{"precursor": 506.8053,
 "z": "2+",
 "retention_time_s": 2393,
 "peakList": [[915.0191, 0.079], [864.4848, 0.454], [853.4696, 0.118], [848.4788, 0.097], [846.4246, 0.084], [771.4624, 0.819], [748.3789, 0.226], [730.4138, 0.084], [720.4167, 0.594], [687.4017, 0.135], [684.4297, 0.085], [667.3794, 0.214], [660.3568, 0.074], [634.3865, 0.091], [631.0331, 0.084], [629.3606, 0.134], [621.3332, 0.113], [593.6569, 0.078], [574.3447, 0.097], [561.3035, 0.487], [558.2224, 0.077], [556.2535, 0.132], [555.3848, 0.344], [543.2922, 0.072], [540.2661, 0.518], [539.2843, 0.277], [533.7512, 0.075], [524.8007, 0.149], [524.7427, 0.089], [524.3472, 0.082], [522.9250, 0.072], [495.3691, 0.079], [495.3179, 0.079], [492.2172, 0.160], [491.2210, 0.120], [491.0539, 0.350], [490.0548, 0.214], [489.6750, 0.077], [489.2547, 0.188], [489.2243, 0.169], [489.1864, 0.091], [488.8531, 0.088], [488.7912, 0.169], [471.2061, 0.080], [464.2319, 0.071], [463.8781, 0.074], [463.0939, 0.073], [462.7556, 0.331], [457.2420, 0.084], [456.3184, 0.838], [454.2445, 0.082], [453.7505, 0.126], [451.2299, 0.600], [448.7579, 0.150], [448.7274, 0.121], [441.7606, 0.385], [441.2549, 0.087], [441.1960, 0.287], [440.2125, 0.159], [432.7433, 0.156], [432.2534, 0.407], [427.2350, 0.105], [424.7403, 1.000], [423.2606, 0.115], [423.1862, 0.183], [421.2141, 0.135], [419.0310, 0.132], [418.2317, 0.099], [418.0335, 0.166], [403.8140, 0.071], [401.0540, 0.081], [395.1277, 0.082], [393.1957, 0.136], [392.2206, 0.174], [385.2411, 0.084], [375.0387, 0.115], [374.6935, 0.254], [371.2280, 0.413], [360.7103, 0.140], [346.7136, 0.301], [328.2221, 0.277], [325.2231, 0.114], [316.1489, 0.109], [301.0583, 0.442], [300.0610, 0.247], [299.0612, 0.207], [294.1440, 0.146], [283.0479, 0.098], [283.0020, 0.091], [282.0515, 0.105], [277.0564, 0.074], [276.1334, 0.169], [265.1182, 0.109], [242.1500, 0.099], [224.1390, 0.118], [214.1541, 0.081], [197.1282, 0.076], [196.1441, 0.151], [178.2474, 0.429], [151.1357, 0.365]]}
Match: QISEVKPVL (99%)
Mods: none
Calculated mass: 1011.5964 Da
Precursor mass error: -0.4 ppm
Precursor neutral mass: 1011.596 Da
Peak assignments: 214.1541 a2+, 224.1390 b2-H2O+, 242.1500 b2+, 316.1489 int. SEV, 325.2231 int. VKP, 328.2221 y3+, 432.2534 b8-H2O++, 432.7433 b8-NH3++, 440.2125 b4-H2O+, 441.1960 b4-NH3+, 441.2549 b8++, 456.3184 y4+, 539.2843 b5-H2O+, 540.2661 b5-NH3+, 555.3848 y5+, 667.3794 b6-H2O+, 684.4297 y6+, 771.4624 y7+, 864.4848 b8-NH3+

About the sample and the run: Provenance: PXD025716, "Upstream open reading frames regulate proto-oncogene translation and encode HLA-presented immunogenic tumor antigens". Sample species: Homo sapiens. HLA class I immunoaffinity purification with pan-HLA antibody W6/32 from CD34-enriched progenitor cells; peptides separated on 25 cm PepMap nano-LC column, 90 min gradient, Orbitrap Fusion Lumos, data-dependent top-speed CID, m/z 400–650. Recorded for this sample: material: CD34-enriched hematopoietic progenitor cells from mobilized blood; clinical group: benign (no hematological malignancy); extract: HLA class I peptides (W6/32 immunoaffinity); method: nano-LC-MS/MS, Orbitrap Fusion Lumos, CID, positive. Enzyme: none (no digestion step). Note that fragmentation was by CID.